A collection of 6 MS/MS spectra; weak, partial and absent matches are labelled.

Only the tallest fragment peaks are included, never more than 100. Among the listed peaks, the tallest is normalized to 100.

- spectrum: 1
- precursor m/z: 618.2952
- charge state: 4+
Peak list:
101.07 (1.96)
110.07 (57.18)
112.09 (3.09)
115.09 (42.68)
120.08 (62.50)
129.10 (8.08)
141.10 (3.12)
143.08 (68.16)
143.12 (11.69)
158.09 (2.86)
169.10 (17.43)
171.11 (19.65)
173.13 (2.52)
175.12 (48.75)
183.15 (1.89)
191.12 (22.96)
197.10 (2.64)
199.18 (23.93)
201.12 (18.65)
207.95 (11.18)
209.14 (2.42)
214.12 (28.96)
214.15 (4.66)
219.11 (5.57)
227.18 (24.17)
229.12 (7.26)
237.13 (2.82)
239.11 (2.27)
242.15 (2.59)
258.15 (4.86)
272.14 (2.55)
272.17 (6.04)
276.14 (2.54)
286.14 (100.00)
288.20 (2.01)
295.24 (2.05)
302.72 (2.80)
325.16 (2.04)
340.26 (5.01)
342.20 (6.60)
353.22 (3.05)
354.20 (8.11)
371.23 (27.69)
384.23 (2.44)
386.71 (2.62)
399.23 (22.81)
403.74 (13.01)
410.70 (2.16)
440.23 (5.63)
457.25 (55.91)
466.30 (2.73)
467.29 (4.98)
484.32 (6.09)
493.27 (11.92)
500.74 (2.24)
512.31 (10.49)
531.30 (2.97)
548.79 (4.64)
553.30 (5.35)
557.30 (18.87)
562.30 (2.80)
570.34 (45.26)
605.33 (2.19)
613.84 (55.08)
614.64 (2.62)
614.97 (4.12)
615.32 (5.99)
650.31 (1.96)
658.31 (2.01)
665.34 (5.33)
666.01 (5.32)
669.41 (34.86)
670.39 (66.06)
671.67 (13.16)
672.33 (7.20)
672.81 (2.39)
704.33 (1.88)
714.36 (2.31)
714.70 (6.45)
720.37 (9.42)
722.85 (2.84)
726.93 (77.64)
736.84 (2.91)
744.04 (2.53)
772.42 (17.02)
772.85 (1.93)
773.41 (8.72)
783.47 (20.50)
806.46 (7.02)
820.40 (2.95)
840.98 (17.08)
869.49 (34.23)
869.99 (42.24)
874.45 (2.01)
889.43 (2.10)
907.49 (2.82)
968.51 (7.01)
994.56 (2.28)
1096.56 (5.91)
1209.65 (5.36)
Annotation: {"y1": 175.12, "y4": 457.25, "y5": 570.34, "y6": 669.41, "y7": 806.46, "y7^2+": 403.74, "y9": 994.56, "y10^2+": 562.30, "b2": 143.08, "b3": 214.12, "b20^3+": 704.33, "y1-NH3": 158.09, "y2-NH3": 272.14, "y4-NH3": 440.23, "y10-H2O^2+": 553.30, "y13-H3PO4^2+": 722.85, "a2": 115.09, "AFG internal": 276.14, "GIGR internal": 384.23, "H immonium": 110.07, "R-NH3 immonium": 112.09, "F immonium": 120.08}
Candidate sequences:
- AAAFGIGRPSS[Phospho]HDESTHVLPANR (prob. 65%)
- AAAFGIGRPSSHDES[Phospho]THVLPANR (prob. 15%)
- AAAFGIGRPS[Phospho]SHDESTHVLPANR (prob. 15%)
Positional isomers that this scan does not fully resolve.

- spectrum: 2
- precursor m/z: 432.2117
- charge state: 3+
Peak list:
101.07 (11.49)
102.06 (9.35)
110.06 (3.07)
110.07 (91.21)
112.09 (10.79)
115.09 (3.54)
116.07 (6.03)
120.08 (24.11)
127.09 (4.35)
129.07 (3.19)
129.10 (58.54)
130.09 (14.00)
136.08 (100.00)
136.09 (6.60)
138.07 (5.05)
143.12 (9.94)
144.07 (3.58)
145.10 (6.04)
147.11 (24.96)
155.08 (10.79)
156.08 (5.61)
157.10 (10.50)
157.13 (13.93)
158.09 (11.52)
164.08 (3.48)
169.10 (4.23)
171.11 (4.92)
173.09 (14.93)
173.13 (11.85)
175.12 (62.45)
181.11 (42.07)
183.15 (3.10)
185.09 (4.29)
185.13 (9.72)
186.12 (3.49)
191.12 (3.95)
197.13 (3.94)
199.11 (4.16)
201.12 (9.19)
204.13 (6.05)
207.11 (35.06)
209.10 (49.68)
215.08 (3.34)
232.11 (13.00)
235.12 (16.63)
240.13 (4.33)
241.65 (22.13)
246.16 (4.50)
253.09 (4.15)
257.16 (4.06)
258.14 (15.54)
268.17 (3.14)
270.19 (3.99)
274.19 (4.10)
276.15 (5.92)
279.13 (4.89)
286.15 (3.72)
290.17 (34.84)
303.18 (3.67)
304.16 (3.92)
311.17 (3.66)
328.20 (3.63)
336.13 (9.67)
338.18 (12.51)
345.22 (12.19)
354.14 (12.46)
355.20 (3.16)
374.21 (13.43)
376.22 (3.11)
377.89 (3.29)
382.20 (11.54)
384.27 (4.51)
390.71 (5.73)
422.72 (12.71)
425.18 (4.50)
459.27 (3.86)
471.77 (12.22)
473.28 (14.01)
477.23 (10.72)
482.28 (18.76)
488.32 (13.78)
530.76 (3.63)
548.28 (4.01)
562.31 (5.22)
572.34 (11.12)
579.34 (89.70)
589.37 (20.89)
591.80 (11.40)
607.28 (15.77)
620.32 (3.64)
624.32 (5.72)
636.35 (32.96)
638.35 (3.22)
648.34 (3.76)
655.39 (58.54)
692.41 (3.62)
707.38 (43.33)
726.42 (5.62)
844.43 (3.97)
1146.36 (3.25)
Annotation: {"y1": 175.12, "y2": 303.18, "y3": 374.21, "y4": 473.28, "y5": 636.35, "y6": 707.38, "y7": 844.43, "y7^2+": 422.72, "y9^2+": 530.76, "y1-NH3": 158.09, "y2-NH3": 286.15, "a2": 207.11, "TDH-H2O internal": 336.13, "TDH internal": 354.14, "TDHA internal": 425.18, "Q immonium": 101.07, "H immonium": 110.07, "R-NH3 immonium": 112.09, "Y immonium": 136.08}
Candidate sequences:
- AYTDHAYVAQR (prob. 99%)
PTMs: none; Elemental formula: C57H83N17O18; Matched intensity: 34%; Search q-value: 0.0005

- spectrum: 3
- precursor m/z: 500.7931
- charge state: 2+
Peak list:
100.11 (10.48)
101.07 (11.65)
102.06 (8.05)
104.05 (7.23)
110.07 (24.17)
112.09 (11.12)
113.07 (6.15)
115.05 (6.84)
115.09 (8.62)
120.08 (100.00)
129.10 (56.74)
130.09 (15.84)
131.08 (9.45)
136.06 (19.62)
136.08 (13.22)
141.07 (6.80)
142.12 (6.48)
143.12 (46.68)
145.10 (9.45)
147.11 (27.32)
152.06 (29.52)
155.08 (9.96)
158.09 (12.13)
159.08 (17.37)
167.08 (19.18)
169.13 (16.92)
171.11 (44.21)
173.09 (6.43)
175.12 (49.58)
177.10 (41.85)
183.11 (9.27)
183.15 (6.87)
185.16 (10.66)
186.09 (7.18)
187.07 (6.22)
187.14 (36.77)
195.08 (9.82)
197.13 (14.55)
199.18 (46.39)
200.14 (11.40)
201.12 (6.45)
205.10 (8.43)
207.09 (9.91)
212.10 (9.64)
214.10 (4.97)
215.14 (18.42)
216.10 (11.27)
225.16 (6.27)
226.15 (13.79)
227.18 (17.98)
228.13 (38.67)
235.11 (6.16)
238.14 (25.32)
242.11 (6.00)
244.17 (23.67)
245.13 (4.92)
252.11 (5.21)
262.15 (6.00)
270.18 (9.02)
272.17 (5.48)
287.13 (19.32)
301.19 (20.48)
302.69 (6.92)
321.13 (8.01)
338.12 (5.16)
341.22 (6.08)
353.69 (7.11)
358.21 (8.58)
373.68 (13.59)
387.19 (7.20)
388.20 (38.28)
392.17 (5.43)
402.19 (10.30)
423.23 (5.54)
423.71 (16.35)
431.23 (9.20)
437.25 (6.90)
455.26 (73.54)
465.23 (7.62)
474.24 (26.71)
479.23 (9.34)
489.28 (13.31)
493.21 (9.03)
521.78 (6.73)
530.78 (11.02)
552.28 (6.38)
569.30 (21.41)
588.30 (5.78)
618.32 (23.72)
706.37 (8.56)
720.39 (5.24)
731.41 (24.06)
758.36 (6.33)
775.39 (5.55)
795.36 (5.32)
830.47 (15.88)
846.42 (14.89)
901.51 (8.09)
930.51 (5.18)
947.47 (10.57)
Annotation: {"y1": 175.12, "y2": 262.15, "y4": 489.28, "y5": 618.32, "y6": 731.41, "y7": 830.47, "y8": 901.51, "b2": 171.11, "b3": 270.18, "y1-NH3": 158.09, "y2-NH3": 245.13, "a2": 143.12, "Q immonium": 101.07, "E immonium": 102.06, "R-NH3 immonium": 112.09}
Candidate sequences:
- VAVLEQVSR (prob. 99%)
PTMs: none; Elemental formula: C43H77N13O14; Matched intensity: 18%; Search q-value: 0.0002

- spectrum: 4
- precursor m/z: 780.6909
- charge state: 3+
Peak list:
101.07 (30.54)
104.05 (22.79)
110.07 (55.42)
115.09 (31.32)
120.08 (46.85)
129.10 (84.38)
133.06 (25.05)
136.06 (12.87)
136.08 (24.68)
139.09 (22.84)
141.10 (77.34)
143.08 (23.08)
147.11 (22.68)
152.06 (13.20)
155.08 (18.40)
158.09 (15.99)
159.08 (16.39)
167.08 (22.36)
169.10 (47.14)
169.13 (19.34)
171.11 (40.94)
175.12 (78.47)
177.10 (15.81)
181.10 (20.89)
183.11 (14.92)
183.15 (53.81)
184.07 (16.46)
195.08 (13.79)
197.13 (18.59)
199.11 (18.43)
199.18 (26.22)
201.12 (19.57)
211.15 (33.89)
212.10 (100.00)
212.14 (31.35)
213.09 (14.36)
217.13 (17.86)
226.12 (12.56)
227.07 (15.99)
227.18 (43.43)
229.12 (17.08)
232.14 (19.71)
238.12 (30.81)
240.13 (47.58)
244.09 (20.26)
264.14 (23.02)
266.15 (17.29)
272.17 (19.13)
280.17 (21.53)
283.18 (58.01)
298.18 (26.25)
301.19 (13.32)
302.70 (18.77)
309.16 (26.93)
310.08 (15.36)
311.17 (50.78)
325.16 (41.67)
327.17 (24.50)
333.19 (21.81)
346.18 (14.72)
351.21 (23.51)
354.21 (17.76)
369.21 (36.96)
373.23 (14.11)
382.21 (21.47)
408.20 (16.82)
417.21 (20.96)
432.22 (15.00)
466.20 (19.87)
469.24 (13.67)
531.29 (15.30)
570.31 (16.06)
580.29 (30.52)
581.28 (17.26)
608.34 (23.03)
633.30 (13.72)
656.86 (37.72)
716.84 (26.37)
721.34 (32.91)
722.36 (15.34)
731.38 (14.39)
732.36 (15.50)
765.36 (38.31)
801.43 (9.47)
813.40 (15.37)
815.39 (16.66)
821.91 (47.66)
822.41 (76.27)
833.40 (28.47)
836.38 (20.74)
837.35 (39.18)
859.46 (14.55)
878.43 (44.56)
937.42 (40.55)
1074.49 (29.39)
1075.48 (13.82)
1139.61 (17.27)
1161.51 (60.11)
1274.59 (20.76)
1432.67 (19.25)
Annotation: {"y1": 175.12, "y6": 721.34, "y7": 836.38, "y8": 937.42, "y9": 1074.49, "y10": 1161.51, "y11": 1274.59, "y13": 1432.67, "y13^2+": 716.84, "y15^2+": 821.91, "b2": 143.08, "b3": 310.08, "y1-NH3": 158.09, "y15-NH3^2+": 813.40, "y16-H2O^2+": 878.43, "b3-H3PO4": 212.10, "b4-H3PO4": 311.17, "b5-H3PO4": 382.21, "b6-H3PO4": 469.24, "a2": 115.09, "PIS-H2O internal": 280.17, "PIS internal": 298.18, "PISA internal": 369.21, "Q immonium": 101.07, "M immonium": 104.05, "H immonium": 110.07, "y15^2+ isotope": 822.41}
Candidate sequences:
- AAS[Phospho]VASMPISAISHTDTQESTR (prob. 95%)
PTMs: phosphorylation on S3; Elemental formula: C92H155N28O39PS; Matched intensity: 35%; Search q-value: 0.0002

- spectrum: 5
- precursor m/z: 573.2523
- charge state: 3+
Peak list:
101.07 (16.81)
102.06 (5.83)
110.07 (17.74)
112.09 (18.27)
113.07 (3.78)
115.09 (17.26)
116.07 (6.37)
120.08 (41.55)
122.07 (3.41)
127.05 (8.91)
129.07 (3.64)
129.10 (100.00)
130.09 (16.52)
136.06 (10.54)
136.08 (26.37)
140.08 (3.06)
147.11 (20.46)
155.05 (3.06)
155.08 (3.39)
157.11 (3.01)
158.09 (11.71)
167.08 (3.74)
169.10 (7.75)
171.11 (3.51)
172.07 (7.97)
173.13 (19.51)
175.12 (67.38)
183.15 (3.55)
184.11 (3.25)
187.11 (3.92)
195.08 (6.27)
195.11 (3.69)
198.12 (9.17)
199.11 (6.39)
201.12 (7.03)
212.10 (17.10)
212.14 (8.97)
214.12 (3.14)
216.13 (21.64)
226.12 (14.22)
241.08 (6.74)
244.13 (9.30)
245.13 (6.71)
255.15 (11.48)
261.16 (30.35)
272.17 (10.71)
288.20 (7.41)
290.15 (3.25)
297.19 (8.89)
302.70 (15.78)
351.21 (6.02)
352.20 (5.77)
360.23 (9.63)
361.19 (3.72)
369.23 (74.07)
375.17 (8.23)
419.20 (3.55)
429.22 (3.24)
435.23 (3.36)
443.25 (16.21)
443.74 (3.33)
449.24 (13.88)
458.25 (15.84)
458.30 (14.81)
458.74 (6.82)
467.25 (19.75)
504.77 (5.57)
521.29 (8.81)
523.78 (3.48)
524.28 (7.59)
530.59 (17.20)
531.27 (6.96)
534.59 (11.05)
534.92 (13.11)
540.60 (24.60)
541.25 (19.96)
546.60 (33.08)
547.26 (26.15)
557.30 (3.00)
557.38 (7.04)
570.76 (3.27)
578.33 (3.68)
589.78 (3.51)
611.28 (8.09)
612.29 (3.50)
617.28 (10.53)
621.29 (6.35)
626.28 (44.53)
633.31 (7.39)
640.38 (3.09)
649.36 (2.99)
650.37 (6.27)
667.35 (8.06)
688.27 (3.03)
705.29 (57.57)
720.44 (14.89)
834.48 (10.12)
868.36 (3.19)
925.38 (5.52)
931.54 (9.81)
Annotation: {"y1": 175.12, "y2": 272.17, "y3": 369.23, "b2": 172.07, "b6": 705.29, "b7": 868.36, "b8": 925.38, "b9^2+": 541.25, "y1-H2O": 157.11, "y1-NH3": 158.09, "y2-NH3": 255.15, "y3-H2O": 351.21, "y3-NH3": 352.20, "y8-H3PO4^2+": 458.25, "y11-H3PO4^2+": 667.35, "b2-NH3": 155.05, "b6-NH3": 688.27, "b11-H3PO4^2+": 626.28, "precursor-H3PO4^3+": 540.60, "DRF internal": 419.20, "R-NH3 immonium": 112.09, "F immonium": 120.08, "Y immonium": 136.08}
Candidate sequences:
- GNDRFDYGRST[Phospho]PPR (prob. 90%)
- GNDRFDYGRS[Phospho]TPPR (prob. 5%)
Positional isomers that this scan does not fully resolve.
PTMs: phosphorylation on T11; Elemental formula: C69H105N24O26P; Matched intensity: 37%

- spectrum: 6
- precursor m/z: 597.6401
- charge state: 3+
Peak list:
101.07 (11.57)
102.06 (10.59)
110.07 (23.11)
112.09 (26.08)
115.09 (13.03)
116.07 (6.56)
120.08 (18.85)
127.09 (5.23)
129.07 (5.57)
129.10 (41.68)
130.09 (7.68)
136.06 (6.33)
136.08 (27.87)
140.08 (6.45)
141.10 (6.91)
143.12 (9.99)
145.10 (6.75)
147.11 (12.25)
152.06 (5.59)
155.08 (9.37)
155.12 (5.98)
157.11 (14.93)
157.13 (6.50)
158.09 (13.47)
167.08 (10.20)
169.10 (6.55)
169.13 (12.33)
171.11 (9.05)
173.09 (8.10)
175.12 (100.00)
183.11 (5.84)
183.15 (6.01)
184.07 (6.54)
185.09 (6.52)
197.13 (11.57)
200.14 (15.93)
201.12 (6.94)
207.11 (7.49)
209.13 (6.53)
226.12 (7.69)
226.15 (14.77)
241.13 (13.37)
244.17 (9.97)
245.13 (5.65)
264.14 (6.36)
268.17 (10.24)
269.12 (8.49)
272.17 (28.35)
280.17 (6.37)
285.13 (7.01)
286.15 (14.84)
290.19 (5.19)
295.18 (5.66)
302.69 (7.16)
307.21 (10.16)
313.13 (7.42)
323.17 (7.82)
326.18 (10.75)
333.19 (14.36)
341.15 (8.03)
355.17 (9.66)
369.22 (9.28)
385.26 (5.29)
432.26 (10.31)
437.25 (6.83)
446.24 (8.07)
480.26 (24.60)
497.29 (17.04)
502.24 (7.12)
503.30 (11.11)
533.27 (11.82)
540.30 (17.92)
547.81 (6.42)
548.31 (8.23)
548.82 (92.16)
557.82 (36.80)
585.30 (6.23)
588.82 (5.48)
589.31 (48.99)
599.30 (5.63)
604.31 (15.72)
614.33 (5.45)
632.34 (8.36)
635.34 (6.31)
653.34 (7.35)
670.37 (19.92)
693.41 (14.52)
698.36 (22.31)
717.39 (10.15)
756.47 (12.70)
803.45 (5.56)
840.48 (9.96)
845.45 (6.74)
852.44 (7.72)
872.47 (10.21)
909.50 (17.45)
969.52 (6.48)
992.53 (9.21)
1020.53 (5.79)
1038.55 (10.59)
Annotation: {"y1": 175.12, "y4": 446.24, "y5": 533.27, "y6": 604.31, "y7": 717.39, "y8": 845.45, "b2": 173.09, "y1-H2O": 157.11, "y1-NH3": 158.09, "y2-NH3": 245.13, "b2-H2O": 155.08, "b3-H2O": 268.17, "a2": 145.10, "Q immonium": 101.07, "R-NH3 immonium": 112.09}
Candidate sequences:
- ATLSPVS[Phospho]PIQIASPSSR (prob. 60%)
- ATLS[Phospho]PVSPIQIASPSSR (prob. 30%)
Positional isomers that this scan does not fully resolve.

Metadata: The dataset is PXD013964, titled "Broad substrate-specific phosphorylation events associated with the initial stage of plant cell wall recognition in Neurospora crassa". Sampled organism(s): Neurospora crassa. Digested with trypsin. Instrument: Q Exactive.